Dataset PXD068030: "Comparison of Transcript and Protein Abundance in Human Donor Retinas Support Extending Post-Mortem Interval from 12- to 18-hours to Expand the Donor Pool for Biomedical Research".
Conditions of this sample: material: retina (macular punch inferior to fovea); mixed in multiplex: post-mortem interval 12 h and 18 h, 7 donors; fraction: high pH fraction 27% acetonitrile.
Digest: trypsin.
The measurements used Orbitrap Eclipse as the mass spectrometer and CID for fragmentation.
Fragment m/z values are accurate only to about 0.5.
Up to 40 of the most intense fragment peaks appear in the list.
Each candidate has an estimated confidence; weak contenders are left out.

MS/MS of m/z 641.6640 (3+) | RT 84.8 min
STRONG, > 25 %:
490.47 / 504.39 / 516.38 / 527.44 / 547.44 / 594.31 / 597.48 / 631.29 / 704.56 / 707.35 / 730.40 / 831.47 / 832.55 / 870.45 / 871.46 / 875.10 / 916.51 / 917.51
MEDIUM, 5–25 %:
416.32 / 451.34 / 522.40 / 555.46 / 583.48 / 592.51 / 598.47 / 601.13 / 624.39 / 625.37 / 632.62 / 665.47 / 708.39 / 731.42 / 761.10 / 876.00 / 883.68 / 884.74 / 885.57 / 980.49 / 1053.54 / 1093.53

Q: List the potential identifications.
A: [+304.2071]-C[+57.0215]ELYHWVDLLDR (prob. 99%)

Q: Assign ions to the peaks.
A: 504.39 is b5++, 516.38 is y4, 527.44 is y8++, 594.31 is b2, 597.48 is b6++, 631.29 is y5, 665.47 is y10++, 704.56 is b8++, 707.35 is b3, 708.39 is b3 M+1, 730.40 is y6, 731.42 is y6 M+1, 761.10 is b9++, 870.45 is b4, 871.46 is b4 M+1, 875.10 is b11++, 916.51 is y7, 917.51 is y7 M+1, 1053.54 is y8

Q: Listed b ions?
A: b2, b3, b4, b5, b6, b8, b9 and b11.

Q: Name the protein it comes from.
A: E3 ubiquitin-protein ligase HUWE1 (HUWE1, Q7Z6Z7), residues 49 to 60.

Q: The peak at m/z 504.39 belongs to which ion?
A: Peak at m/z 504.39, assigned b5++: the first 5 residues (CELYH), charge 2+.

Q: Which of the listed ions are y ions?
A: y4, y5, y6, y7, y8 and y10.